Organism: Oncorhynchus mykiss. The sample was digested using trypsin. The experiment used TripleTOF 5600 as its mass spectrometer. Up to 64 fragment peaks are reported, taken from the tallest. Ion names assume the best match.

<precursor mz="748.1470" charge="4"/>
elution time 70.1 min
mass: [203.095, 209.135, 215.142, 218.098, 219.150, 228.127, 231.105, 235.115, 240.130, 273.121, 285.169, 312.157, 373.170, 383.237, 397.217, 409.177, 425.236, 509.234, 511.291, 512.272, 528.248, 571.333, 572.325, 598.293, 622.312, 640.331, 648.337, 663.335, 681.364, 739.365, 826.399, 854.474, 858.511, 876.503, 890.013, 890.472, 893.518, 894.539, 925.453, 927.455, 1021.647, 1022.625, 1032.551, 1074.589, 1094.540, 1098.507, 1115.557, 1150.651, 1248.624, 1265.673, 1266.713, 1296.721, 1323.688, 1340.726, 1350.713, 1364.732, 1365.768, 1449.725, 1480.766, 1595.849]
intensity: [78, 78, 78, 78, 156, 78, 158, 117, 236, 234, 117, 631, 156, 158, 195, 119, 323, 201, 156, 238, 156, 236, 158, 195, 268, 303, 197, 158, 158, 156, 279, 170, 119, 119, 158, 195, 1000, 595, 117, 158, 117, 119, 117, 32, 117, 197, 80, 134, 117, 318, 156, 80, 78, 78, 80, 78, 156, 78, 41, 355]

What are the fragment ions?
y3 +HVK 383.24; y8 893.52; y10 +EK 1150.65; y11 +D 1265.67; y12 +V 1364.73; y15^2 +LTE 854.47; b3 +PVD 312.16; b4 +L 425.24; b5 +S 512.27; b6 +Q 640.33; b7 +W 826.40; b8 +T 927.46; b10 +GN 1098.51; y8-17 876.50; b6-18 622.31; int. DEK 373.17

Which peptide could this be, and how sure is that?
PVDLSQWTGNLALTEVDEKPAQTLHVK
Estimated confidence: secure